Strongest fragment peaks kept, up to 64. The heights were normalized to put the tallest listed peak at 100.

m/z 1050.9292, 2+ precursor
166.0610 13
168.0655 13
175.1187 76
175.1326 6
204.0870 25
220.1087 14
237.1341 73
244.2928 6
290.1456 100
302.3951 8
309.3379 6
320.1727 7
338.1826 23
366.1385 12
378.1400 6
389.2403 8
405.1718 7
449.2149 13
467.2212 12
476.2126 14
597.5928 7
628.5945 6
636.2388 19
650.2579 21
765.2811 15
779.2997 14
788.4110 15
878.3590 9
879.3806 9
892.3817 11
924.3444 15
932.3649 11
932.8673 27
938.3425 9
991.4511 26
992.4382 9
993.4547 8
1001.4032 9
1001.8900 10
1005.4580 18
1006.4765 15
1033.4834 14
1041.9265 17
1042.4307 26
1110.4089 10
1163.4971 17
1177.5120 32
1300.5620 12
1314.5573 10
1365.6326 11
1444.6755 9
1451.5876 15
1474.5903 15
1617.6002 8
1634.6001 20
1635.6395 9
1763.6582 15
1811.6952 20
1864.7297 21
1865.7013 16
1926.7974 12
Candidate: VHTEC(cam)C(cam)HGDLLEC(pam)ADDR (prob. 0.90)
Molecular formula: C82H129N27O32S3; Matched intensity: 60%; Bond coverage: 15 of 16; Species: Homo sapiens; Observed mass: 2099.844 Da; Order taken from the database: G8-D9
Annotated peaks:
ion	m/z
y1	175.1187
b2	237.1341
y2	290.1456
b3-H2O	320.1727
b3	338.1826
y3	405.1718
b4-H2O	449.2149
b4	467.2212
y4	476.2126
y5	650.2579
y6	779.2997
y7	892.3817
b7	924.3444
y15(2+)	932.8673
y16(2+)	1001.4032
y8	1005.4580
precursor-H2O(2+)	1041.9265
precursor-NH3(2+)	1042.4307
y10	1177.5120
y11	1314.5573
b12	1451.5876
y12	1474.5903
y13-NH3	1617.6002
y14	1763.6582
b15	1811.6952
y15	1864.7297

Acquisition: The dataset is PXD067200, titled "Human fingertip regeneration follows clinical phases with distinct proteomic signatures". The origin of the sample is Homo sapiens. The sample: material: wound fluid; clinical group: fingertip amputation wound; treatment: silicone finger cap. The protease used was trypsin. Acquisition was done on Q Exactive HF.